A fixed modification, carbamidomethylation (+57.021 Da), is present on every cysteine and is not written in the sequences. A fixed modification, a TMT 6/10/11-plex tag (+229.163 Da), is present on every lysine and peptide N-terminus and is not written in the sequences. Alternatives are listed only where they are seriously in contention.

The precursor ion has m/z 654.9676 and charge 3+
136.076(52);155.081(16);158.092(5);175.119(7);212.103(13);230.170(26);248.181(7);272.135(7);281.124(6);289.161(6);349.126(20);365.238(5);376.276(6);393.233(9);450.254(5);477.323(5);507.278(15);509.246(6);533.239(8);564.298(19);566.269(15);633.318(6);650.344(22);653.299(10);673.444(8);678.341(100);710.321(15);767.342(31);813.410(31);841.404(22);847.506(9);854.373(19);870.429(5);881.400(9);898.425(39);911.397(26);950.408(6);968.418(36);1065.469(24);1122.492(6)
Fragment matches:
136.08: immonium Y
155.08: internal GP
158.09: y1-NH3
175.12: y1
212.10: internal GPG
230.17: cleaved tag
272.14: y3-NH3
289.16: y3
365.24: a1
393.23: b1
450.25: b2
507.28: b3
509.25: y5
533.24: y13^2+
564.30: b4
566.27: y6
650.34: a5
653.30: y7
678.34: b5
710.32: y8
767.34: y9
813.41: a6
841.40: b6
854.37: y10
870.43: a7
881.40: b7-NH3
898.43: b7
911.40: y11
950.41: y12-H2O
968.42: y12
1065.47: y13
1122.49: y14
Proposed peptide: YGGGNYGPGGSGGSGGYGGR (confidence 0.99)
Elemental formula: C80[13C]4H120N25[15N]O29; Precursor mass error: -0.5 ppm; Explained intensity: 90%; Bond coverage: 17 of 19; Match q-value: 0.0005; Taxon: Homo sapiens; Stretches of unproven order: G16-Y17

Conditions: Biological source: Homo sapiens. Digestion protease: trypsin. These are HCD spectra acquired on Q Exactive.